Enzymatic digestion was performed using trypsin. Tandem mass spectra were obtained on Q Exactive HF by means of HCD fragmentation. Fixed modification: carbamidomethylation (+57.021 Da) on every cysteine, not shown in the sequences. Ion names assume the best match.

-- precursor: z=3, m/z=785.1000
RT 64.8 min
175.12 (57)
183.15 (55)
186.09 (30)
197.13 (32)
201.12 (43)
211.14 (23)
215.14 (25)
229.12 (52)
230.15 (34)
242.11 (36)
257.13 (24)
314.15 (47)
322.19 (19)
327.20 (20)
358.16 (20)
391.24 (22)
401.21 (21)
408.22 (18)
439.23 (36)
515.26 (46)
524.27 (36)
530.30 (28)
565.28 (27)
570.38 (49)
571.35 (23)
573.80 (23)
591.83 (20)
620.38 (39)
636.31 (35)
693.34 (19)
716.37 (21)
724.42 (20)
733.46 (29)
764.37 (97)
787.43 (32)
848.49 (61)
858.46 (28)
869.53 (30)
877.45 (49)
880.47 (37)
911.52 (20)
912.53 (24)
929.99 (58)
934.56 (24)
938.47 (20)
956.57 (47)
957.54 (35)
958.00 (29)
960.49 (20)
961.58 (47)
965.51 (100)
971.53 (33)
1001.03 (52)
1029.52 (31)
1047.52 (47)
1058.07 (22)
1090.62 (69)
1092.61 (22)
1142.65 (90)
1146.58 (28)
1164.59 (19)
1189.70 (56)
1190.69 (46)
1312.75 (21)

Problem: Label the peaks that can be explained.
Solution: 322.19 (b3+); 358.16 (internal EID); 391.24 (y3+); 439.23 (b8++); 524.27 (b10-H2O++); 565.28 (b5+); 573.80 (b11-H2O++); 620.38 (y5+); 636.31 (b6+); 733.46 (y6+); 764.37 (b7+); 848.49 (y7+); 858.46 (b16-H2O++); 877.45 (b8+); 960.49 (b9-H2O+); 961.58 (y8+); 1047.52 (b10-H2O+); 1090.62 (y9+); 1146.58 (b11-H2O+); 1164.59 (b11+); 1189.70 (y10+)

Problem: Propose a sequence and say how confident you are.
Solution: ALHDQAQLTSVVEIDITKLMK
Certainty: 99%
Runners-up: none

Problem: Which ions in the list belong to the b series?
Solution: b3, b5, b6, b7, b8 and b11.

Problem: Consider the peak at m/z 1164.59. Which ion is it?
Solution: m/z 1164.59 is due to b11+, that is, the first 11 residues (ALHDQAQLTSV), charge 1+.